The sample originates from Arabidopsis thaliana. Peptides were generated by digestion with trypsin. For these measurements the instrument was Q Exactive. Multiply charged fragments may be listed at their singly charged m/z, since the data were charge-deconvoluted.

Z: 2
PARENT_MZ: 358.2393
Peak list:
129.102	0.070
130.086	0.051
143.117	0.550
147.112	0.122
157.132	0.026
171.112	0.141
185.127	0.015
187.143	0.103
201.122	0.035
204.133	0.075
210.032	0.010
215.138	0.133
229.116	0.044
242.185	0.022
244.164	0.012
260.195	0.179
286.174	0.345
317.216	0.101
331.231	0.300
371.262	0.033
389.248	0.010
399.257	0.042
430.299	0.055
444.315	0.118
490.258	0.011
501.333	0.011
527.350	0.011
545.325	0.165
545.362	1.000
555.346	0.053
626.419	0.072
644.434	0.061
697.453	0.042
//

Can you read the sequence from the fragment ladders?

For precursor m/z 358.2393 and charge 2+: neutral mass 714.464 Da.

y series read C-terminus first; origin at water plus a proton (19.018):
y1 147.112: +128.094 = K
y2 260.195: +113.083 = L/I
y3 331.231: +71.036 = A
y4 444.315: +113.084 = L/I
y5 545.362: +101.047 = T
y6 644.434: +99.072 = V
Between the last y ion and the whole peptide (MH+): 71.04 = A

Calculated mass 714.464 Da; matched peptide AVTIALK. The mass differences alone cannot distinguish L from I.

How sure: almost certain
Marked peaks: y1-H2O = 129.102; y1-NH3 = 130.086; a2 = 143.117; y1 = 147.112; internal IA-CO = 157.132; b2 = 171.112; internal IA = 185.127; internal TI-CO = 187.143; internal VT = 201.122; internal TI = 215.138; y2-H2O = 242.185; a3 = 244.164; y2 = 260.195; internal TIA = 286.174; y3 = 331.231; internal TIAL = 399.257; y4 = 444.315; y5-H2O = 527.350; y5 = 545.362; y6-H2O = 626.419; y6 = 644.434